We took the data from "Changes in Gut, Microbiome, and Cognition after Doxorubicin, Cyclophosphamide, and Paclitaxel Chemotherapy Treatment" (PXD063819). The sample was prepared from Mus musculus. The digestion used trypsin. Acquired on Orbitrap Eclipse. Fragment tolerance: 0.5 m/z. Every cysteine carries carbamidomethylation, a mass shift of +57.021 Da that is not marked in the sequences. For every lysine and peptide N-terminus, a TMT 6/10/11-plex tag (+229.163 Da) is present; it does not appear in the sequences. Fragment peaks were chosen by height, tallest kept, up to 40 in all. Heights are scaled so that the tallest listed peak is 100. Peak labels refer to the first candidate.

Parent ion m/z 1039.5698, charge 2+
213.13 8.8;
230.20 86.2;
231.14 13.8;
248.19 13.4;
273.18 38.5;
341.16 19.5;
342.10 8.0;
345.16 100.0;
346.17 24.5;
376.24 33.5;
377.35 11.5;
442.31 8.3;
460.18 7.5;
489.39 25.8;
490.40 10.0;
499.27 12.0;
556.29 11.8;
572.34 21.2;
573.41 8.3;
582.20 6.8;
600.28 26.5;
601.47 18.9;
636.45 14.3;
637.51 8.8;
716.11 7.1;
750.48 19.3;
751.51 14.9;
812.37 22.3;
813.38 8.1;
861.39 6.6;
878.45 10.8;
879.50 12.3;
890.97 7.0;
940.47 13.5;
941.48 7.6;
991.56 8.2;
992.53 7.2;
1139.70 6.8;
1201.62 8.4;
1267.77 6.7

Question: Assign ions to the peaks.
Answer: 376.24 y_1 +K | 489.39 y_2 +L | 636.45 y_3 +F | 750.48 y_4 +N | 878.45 y_5 +Q | 991.56 y_6 +L | 345.16 b_1 +D | 442.31 b_2 +P | 499.27 b_3 +G | 600.28 b_4 +T | 812.37 b_6 +PD | 940.47 b_7 +Q | 861.39 y_5-NH3 | 582.20 b_4-H2O | 572.34 a_4 | 377.35 y_1 13C | 490.40 y_2 13C | 813.38 b_6 13C | 941.48 b_7 13C

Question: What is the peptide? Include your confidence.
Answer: DPGTPDQFLQNFLK
Reliability: almost certain, 99%
Other possibilities: none

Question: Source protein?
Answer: Sulfotransferase 2B1 (Sult2b1, O35400), residues 165 to 178.

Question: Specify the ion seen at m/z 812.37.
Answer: Peak at m/z 812.37, assigned b_6: the first 6 residues (DPGTPD), charge 1+.

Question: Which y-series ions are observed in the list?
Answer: y1, y2, y3, y4, y5 and y6.

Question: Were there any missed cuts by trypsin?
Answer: No.